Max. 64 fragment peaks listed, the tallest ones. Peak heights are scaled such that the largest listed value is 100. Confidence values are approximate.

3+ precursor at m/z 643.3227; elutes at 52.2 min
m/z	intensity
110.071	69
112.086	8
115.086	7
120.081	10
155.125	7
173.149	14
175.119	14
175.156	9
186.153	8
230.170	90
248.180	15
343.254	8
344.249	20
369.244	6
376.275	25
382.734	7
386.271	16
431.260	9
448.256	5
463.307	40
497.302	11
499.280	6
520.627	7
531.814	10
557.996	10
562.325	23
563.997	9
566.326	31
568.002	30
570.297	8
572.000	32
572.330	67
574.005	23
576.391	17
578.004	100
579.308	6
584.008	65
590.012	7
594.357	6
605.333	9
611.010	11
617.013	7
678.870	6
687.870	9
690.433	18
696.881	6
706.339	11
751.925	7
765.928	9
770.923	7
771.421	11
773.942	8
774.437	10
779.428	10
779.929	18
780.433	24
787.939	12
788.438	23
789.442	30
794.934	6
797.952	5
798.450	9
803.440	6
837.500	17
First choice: [+229.1629]-RQSS[+79.9663]S[+79.9663]RFNLSK[+229.1629]
Estimated probability: 50%
Alternative assignments: [+229.1629]-RQS[+79.9663]SS[+79.9663]RFNLSK[+229.1629] (30%); [+229.1629]-RQS[+79.9663]S[+79.9663]SRFNLSK[+229.1629] (10%)
Too few site-determining ions to place the modification firmly.
Measured neutral mass: 1926.946 Da
Assignments for the leading candidate: 112.09 Imm-R-NH3, 120.08 Imm-F, 230.17 cleaved tag, 376.28 y1, 386.27 b1, 463.31 y2, 497.30 y6 2+, 531.81 y7-H3PO4 2+, 576.39 y3, 690.43 y4, 837.50 y5

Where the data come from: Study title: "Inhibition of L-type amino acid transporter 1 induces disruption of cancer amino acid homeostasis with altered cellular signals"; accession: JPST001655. Sample source (organism): Homo sapiens. Sample details: material: biliary tract cancer cells; strain: KKU-100; time: 15 min; extract: Fe(III)-IMAC phosphopeptide enrichment. Digest: trypsin. MS/MS acquired on Q Exactive.